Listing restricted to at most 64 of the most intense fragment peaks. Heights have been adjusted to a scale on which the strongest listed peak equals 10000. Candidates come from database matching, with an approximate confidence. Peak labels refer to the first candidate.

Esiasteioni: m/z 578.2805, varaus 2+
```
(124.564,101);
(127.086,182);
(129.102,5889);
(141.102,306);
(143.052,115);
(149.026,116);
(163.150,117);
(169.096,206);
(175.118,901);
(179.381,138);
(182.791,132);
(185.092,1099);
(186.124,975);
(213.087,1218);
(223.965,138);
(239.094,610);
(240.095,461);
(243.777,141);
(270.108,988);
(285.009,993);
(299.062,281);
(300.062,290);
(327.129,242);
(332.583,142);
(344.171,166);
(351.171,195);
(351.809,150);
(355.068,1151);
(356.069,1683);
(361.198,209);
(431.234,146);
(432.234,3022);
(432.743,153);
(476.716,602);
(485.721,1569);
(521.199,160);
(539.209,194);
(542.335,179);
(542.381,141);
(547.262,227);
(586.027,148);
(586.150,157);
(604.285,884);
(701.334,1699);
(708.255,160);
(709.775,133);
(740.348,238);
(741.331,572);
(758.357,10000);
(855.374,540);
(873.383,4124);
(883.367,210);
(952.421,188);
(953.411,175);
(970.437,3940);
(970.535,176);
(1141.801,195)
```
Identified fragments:
169.10	b(2)-NH3
175.12	y(1)
185.09	internal PD-CO
186.12	b(2)
213.09	internal PD
270.11	internal PDG
327.13	internal DGPG
344.17	y(2)-NH3
351.17	y(6) 2+
361.20	y(2)
432.23	y(3)
476.72	y(9)-H2O 2+
485.72	y(9) 2+
539.21	internal PDGPGD
547.26	y(4)
604.29	y(5)
701.33	y(6)
740.35	y(7)-H2O
741.33	y(7)-NH3
758.36	y(7)
855.37	y(8)-H2O
873.38	y(8)
952.42	y(9)-H2O
953.41	y(9)-NH3
970.44	y(9)
Call: GKPDGPGDAWR
Confidence: almost certain, 99%
Not ruled out: n/a
Modified residues: none | Formula: C50H74N16O16 | Theoretical neutral mass: 1154.5469 Da | Precursor error: -0.4 ppm | Matched intensity: 69% | Bond coverage: 9 of 10 | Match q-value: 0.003 | From protein: Kinesin-like protein KIF1C (KIF1C, O43896) | Position in protein: 787-797 | Organism: Homo sapiens | Observed mass: 1154.546 Da | Stretches of unproven order: G1-K2

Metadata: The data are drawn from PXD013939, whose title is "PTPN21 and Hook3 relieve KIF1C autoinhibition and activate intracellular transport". The specimen is from Homo sapiens. Recorded for this sample: material: purified recombinant KIF1C-GFP with PTPN21 FERM domain; treatment: PTPN21 FERM domain; salt: 150 mM NaCl. Protease for the digest: trypsin. Instrument of acquisition: Orbitrap Fusion.